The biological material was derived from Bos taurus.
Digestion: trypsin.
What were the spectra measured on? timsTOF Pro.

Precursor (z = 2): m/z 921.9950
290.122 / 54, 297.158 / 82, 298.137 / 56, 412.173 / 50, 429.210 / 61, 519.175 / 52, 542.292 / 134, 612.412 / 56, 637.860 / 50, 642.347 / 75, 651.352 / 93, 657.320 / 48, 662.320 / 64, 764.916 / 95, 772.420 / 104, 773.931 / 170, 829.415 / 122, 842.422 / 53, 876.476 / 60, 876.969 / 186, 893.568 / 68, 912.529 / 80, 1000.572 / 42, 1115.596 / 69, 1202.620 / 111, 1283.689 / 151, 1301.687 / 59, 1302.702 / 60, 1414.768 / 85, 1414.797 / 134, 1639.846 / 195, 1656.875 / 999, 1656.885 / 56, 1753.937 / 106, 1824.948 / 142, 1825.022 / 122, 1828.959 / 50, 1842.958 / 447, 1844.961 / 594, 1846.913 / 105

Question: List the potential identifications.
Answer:
1. VALFRNWIDSVINQPA | near certain

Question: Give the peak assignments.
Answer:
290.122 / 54 [?], 297.158 / 82 [y3-18], 298.137 / 56 [y3-17], 412.173 / 50 [?], 429.210 / 61 [y4], 519.175 / 52 [?], 542.292 / 134 [y5], 612.412 / 56 [?], 637.860 / 50 [?], 642.347 / 75 [b11-18(2+)], 651.352 / 93 [b11(2+)], 657.320 / 48 [?], 662.320 / 64 [?], 764.916 / 95 [b13(2+)], 772.420 / 104 [?], 773.931 / 170 [?], 829.415 / 122 [?], 842.422 / 53 [?], 876.476 / 60 [?], 876.969 / 186 [?], 893.568 / 68 [?], 912.529 / 80 [?], 1000.572 / 42 [b8], 1115.596 / 69 [b9], 1202.620 / 111 [b10], 1283.689 / 151 [b11-18], 1301.687 / 59 [b11], 1302.702 / 60 [?], 1414.768 / 85 [?], 1414.797 / 134 [?], 1639.846 / 195 [b14-17], 1656.875 / 999 [?], 1656.885 / 56 [b14], 1753.937 / 106 [b15], 1824.948 / 142 [?], 1825.022 / 122 [?], 1828.959 / 50 [?], 1842.958 / 447 [?], 1844.961 / 594 [?], 1846.913 / 105 [?]

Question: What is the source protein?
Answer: Azurocidin (AZU1, A0AAA9RU90), residues 437 to 452.